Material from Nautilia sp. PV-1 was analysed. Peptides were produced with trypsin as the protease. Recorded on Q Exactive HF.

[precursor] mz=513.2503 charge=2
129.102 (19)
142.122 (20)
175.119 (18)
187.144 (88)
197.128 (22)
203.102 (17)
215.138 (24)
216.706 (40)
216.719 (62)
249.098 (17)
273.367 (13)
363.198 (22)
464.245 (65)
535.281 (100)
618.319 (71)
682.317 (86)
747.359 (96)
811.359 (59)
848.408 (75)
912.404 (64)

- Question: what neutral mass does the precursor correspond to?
  1024.486 Da [(m/z − 1.00728) × 2].

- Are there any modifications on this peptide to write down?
  Modified: yes (oxidation on M4).

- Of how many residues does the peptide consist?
  9 residues long.

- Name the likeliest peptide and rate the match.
  ITEM(+15.99)ATTSR
Chance of being right: 99%

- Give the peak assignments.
  535.281: y(5); 747.359: y(7)-64; 187.144: a(2); 682.317: y(6); 848.408: y(8)-64; 618.319: y(6)-64; 464.245: y(4); 912.404: y(8); 811.359: y(7); 215.138: b(2); 197.128: b(2)-18; 363.198: y(3); 175.119: y(1); 203.102: internal TT